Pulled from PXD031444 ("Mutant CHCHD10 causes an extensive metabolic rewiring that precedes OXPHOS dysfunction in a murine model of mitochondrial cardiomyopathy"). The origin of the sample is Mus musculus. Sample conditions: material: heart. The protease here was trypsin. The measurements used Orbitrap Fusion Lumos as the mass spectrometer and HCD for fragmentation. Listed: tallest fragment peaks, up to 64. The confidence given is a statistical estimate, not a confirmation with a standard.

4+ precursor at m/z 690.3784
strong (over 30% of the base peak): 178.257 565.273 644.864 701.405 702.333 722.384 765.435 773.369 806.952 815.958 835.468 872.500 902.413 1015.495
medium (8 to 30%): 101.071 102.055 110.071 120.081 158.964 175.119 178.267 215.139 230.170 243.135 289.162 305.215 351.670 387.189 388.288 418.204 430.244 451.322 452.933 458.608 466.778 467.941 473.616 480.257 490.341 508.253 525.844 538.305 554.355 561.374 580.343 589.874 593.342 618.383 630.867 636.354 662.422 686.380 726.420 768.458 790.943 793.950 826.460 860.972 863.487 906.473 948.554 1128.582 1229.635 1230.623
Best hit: RVEK[TMTpro]DLNELQTLIEAHFENR
Estimated confidence: 0.99
Modified residues: a TMTpro tag on K4; Share of listed intensity explained: 60%; Protein match: Troponin T, cardiac muscle (Tnnt2, P50752); Protein positions: 107-126; Protein's organism: Mus musculus; Neutral mass: 2757.484 Da; Stretches of unproven order: R1-D5, L6-N7
Identified fragments: 175.119 (y1), 289.162 (y2), 418.204 (y3), 565.273 (y4), 702.333 (y5), 351.670 (y5^2+), 773.369 (y6), 387.189 (y6^2+), 902.413 (y7), 1015.495 (y8), 508.253 (y8^2+), 1128.582 (y9), 1229.635 (y10), 466.778 (b5^2+), 580.343 (b7^2+), 644.864 (b8^2+), 430.244 (b8^3+), 701.405 (b9^2+), 467.941 (b9^3+), 765.435 (b10^2+), 815.958 (b11^2+), 872.500 (b12^2+), 120.081 (b2-NH3^2+), 636.354 (b8-NH3^2+), 806.952 (b11-H2O^2+), 863.487 (b12-H2O^2+), 215.139 (internal TL), 243.135 (internal EL), 101.071 (imm(Q)), 102.055 (imm(E)), 110.071 (imm(H)), 305.215 (tag ion)